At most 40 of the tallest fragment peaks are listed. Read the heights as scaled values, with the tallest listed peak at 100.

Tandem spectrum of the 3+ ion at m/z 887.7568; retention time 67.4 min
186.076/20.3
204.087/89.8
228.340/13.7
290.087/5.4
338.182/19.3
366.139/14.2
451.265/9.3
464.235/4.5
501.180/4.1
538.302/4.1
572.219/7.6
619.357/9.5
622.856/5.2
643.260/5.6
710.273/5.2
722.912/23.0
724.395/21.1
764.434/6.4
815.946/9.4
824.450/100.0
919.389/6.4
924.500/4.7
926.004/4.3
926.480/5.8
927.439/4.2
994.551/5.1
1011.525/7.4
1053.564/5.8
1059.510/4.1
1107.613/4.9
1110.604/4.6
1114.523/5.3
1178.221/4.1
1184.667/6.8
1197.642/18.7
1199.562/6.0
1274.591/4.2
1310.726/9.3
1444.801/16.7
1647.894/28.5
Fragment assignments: Y1^2+ (824.450); HexNAc oxonium (204.087); Y1 (1647.894); Y0^2+ (722.912); b(7) (724.395); HexNAc-H2O oxonium (186.076); b(3) (338.182); Y0 (1444.801); HexHexNAc oxonium (366.139); b(6)-H2O (619.357); b(4) (451.265); b(11) (1184.667); b(10)-H2O (1053.564); y(11)^2+ (622.856); y(9) (994.551); Y2^2+ (926.004); b(5) (538.302)
First choice: SIHLSVSFSLLN[+1216.4229]K (0.90)
Molecular formula: C112H185N19O54
Calculated mass: 2660.2314 Da
Error: +6.4 ppm
Cleavages seen: 6 of 12
Protein match: Multimerin-1 (Mmrn1, B2RPV6)
Taxon: Mus musculus
Observed mass: 2660.249 Da
Residues the ladder does not order: S1-I2, V6-S7, F8-L11, N12-K13

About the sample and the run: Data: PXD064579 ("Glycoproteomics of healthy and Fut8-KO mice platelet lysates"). organism=Mus musculus. Platelet lysate proteins reduced, alkylated, trypsin digested, desalted on R3-C18 SPE, glycopeptides enriched by ZIC-HILIC-C8 SPE; nanoLC C18 75 min gradient, Orbitrap Exploris 480 positive mode DDA top10 HCD. Protein digestion was performed with trypsin. Spectra were acquired by HCD fragmentation; the instrument was Orbitrap Exploris 480.